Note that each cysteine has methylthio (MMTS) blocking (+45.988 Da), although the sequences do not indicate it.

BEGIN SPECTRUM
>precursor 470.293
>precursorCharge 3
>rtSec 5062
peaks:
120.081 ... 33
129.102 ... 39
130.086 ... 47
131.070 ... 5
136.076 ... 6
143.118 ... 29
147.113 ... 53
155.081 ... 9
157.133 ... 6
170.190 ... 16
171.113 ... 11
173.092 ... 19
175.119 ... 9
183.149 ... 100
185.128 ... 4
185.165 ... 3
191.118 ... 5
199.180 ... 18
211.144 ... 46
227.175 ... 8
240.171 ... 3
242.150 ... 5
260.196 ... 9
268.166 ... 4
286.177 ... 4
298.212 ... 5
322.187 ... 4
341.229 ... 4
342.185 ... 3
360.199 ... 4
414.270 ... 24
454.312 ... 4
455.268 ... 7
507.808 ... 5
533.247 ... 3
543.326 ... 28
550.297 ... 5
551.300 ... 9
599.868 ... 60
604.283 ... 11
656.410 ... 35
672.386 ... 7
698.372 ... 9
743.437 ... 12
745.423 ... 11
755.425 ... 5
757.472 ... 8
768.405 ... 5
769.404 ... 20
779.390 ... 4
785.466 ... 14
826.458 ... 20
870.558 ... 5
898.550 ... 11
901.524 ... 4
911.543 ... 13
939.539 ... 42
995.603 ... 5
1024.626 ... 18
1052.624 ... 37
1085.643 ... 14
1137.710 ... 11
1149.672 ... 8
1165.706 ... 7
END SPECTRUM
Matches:
- PLIAIRPSFPGIK, probability 0.99
Molecular formula: C68H113N17O15; Share of listed intensity explained: 63%; Bonds covered: 9 of 12; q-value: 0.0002; Species: Marchantia polymorpha; Measured neutral mass: 1407.857 Da; Specificity: one end was not made by the enzyme
Interpreted peaks:
- 120.081: F immonium
- 129.102: y1-18
- 130.086: y1-17
- 143.118: internal-GI-28
- 147.113: y1
- 155.081: internal-PG
- 157.133: internal-IA-28
- 171.113: internal-GI
- 183.149: a2
- 185.128: internal-IA
- 199.180: internal-LI-28
- 211.144: b2
- 227.175: internal-LI
- 260.196: y2
- 268.166: internal-PGI
- 298.212: internal-LIA
- 341.229: internal-AIR
- 414.270: y4
- 454.312: internal-IAIR
- 507.808: y9^2
- 543.326: y10^2
- 599.868: y11^2
- 656.410: y12^2
- 745.423: y7
- 901.524: y8
- 995.603: b9
- 1085.643: y10
- 1149.672: b11

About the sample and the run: Biological source: Marchantia polymorpha. Enzyme used for proteolysis: trypsin. Fragmentation was carried out by HCD, with Orbitrap Exploris 480 as the instrument.